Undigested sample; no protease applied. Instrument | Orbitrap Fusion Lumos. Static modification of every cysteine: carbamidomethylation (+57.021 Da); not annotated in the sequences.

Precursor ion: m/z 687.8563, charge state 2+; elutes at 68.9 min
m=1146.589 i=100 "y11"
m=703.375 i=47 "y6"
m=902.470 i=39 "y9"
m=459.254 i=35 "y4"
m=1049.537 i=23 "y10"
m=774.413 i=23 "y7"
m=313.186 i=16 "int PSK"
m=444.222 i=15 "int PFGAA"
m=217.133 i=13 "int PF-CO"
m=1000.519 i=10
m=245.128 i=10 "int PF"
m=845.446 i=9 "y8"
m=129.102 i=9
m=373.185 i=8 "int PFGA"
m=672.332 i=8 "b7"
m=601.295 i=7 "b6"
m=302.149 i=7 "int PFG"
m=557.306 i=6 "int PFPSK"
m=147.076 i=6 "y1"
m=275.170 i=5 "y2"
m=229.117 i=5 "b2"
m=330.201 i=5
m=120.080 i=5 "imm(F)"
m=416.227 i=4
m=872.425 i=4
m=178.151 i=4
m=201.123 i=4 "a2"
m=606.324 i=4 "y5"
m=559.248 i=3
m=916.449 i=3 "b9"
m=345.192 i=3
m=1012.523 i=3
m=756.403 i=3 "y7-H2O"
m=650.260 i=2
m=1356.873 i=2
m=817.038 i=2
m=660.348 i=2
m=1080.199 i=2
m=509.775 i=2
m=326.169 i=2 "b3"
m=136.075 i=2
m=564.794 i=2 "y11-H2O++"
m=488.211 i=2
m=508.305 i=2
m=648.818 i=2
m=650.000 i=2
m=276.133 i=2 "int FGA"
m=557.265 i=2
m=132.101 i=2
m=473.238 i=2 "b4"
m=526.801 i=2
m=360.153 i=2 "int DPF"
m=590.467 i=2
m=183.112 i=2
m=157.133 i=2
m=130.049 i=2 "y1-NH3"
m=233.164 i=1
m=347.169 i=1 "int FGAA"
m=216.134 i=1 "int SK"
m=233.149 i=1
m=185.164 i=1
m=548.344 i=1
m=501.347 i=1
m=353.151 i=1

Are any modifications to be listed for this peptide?
No modifications to list.

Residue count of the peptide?
The peptide is 13 residues long.

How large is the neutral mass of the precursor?
Multiplying (m/z − 1.00728) by 2 gives a neutral mass of 1373.698 Da.

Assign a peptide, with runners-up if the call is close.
{"LDPFGAAPFPSKQ": "99%"}